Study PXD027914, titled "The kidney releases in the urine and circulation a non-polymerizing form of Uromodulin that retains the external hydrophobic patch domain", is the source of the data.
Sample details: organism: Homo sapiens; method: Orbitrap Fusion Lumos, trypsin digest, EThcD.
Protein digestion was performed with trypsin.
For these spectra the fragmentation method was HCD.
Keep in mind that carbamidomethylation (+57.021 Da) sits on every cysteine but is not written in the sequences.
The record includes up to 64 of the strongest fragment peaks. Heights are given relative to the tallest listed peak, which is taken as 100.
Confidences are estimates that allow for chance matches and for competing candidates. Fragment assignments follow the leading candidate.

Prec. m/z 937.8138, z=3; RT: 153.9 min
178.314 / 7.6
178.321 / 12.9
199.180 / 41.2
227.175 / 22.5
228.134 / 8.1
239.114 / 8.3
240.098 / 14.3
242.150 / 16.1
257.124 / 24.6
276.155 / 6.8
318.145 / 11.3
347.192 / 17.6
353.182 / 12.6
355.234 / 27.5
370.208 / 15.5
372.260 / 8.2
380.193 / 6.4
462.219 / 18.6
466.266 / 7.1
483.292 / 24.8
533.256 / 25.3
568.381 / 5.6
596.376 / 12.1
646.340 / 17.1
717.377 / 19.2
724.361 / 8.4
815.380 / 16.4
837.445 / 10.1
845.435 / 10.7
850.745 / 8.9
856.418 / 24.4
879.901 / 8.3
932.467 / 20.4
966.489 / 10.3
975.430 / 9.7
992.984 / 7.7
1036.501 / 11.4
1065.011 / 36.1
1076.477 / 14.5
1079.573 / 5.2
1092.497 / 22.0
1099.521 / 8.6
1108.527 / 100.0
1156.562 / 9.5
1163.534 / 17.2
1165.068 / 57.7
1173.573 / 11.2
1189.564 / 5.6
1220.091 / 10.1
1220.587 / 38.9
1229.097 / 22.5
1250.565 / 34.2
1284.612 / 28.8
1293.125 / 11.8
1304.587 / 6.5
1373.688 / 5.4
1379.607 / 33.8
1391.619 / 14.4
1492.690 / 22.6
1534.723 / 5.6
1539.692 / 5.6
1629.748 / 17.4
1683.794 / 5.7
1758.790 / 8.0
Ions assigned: y2 276.155, y3 347.192, y4 462.219, y5 533.256, y6 646.340, y7 717.377, y8 845.435, y9 932.467, y10 1092.497, y11 1163.534, y12 1250.565, y13 1379.607, y14 1492.690, y15 1629.748, y15++ 815.380, y16 1758.790, y16++ 879.901, y18++ 992.984, y19++ 1036.501, y20++ 1065.011, y21++ 1108.527, y22++ 1165.068, y23++ 1229.097, y24++ 1293.125, b2 227.175, b3 355.234, b4 483.292, b5 596.376, y21-H2O++ 1099.521, y22-NH3++ 1156.562, y23-H2O++ 1220.091, y23-NH3++ 1220.587, y24-NH3++ 1284.612, b4-NH3 466.266, a2 199.180, a5 568.381, internal LQ 242.150, internal QQ 257.124, internal LQQ 370.208, internal LEH 380.193
What it could be:
1) LLQQLSGSLLEHLESACSQALADAEK (0.99)
PTMs: only the fixed ones
Monoisotopic mass: 2810.4120 Da
Error: +2.7 ppm
Intensity explained: 79%
Backbone bonds with an ion: 22 of 25
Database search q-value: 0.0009
Specificity: one end was not made by the enzyme
Stretches of unproven order: E25-K26